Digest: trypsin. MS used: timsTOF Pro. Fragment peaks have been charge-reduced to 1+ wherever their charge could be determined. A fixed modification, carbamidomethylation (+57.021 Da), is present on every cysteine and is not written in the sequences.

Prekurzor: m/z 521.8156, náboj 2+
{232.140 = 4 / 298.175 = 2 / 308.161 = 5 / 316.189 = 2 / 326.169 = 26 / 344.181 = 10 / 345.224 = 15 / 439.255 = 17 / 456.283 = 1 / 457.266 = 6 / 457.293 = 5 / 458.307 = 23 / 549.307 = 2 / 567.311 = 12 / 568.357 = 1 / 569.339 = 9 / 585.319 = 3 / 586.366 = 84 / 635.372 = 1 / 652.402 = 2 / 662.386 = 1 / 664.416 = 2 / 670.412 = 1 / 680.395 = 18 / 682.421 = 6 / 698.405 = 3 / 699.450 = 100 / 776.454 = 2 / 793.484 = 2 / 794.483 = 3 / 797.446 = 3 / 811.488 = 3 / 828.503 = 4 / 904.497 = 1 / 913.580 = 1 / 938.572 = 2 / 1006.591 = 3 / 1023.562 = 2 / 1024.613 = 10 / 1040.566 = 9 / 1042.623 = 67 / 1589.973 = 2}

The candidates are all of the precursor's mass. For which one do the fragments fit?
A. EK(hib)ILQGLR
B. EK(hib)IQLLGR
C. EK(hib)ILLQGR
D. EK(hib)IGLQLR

Candidate B: EK(hib)IQLLGR. Matches among the b and y ions: 8 for A, 12 for B, 8 for C and 6 for D.

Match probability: 90%
Identified fragments:
232.14,y2+
316.19,a2+
326.17,b2-H2O+
344.18,b2+
345.22,y3+
439.26,b3-H2O+
456.28,int K(hib)IQ
457.27,b3+
457.29,y7++
458.31,y4+
567.31,b4-H2O+
569.34,y5-NH3+
585.32,b4+
586.37,y5+
670.41,a5+
680.40,b5-H2O+
682.42,y6-NH3+
698.41,b5+
699.45,y6+
793.48,b6-H2O+
811.49,b6+
913.58,y7+
1042.62,parent+